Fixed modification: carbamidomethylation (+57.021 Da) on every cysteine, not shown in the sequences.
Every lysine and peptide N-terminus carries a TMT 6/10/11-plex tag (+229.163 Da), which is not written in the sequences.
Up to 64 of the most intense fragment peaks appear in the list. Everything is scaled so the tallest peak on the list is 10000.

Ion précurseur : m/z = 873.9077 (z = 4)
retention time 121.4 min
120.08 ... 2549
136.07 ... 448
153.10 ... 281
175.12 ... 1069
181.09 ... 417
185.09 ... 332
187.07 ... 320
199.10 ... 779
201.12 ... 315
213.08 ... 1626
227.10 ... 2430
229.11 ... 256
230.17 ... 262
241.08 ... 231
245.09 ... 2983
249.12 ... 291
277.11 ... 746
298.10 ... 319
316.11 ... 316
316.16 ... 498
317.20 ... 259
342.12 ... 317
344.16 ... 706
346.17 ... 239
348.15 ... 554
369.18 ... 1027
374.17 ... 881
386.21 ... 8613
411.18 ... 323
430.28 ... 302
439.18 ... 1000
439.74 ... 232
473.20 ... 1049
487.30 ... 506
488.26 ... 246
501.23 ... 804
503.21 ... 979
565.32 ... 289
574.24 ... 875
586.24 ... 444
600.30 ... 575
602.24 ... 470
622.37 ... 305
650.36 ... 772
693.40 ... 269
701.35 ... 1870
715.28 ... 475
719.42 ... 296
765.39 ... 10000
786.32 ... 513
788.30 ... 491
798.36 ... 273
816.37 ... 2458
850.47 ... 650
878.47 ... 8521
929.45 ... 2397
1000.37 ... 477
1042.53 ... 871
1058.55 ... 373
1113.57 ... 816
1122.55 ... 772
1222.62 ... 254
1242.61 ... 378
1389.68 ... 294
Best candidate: SLGYDLPM(ox)VEEGEPDPEFEAILDTVDPNR
Assignment confidence: 0.99
Mods: oxidation on M8
Calculated monoisotopic mass: 3491.6493 Da
Error: -13.6 ppm
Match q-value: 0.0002
Protein: Spectrin alpha chain, non-erythrocytic 1 (Sptan1, P16546)
Residues: 2354-2382
Precursor neutral mass: 3491.602 Da
Residues whose order the peaks leave open: P7-M8, V9-E17, P27-N28
Matched peaks:
120.08: imm F
136.07: imm Y
175.12: y1+
185.09: internal PD-CO
187.07: internal EG
199.10: internal EP-CO
201.12: internal TV
213.08: internal PD
227.10: internal EP
229.11: internal DL
230.17: tag ion
245.09: internal PM(ox)
249.12: internal EF-CO
277.11: internal EF
298.10: internal EEG-H2O
316.11: internal EEG
317.20: b1+
342.12: internal EPD
344.16: internal PM(ox)V
348.15: internal FEA
369.18: y3-NH3+
374.17: internal PEF
386.21: y3+
430.28: b2+
439.18: internal EPDP
473.20: internal DLPM(ox)
487.30: b3+
501.23: y4+
503.21: internal PEFE
574.24: internal PEFEA
586.24: internal PDPEF
600.30: y5+
602.24: internal PM(ox)VEE
622.37: a4+
650.36: b4+
701.35: y6+
715.28: internal PDPEFE
765.39: b5+
798.36: y7-H2O+
816.37: y7+
850.47: a6+
878.47: b6+
929.45: y8+
1042.53: y9+
1058.55: b8-CH4SO+
1113.57: y10+
1122.55: b8+
1242.61: y11+
1389.68: y12+

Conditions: Species of origin: Mus musculus. The study tests whether sitagliptin, an antidiabetic drug, reduces L-dopa-induced dyskinesia in a mouse model of Parkinson's disease made by unilateral 6-OHDA lesion. Lesioned mice received L-dopa with vehicle or with sitagliptin for 11 days, and striatal proteomes were compared by TMT 11-plex labelling with high-pH fractionation. Recorded for this sample: run type: fraction series; material: striatum; mixed conditions: vehicle + L-dopa and sitagliptin + L-dopa; fraction: fraction 05. Proteins were subjected to digestion with trypsin. Mass spectrometer: Orbitrap Exploris 240. Fragmentation method: HCD.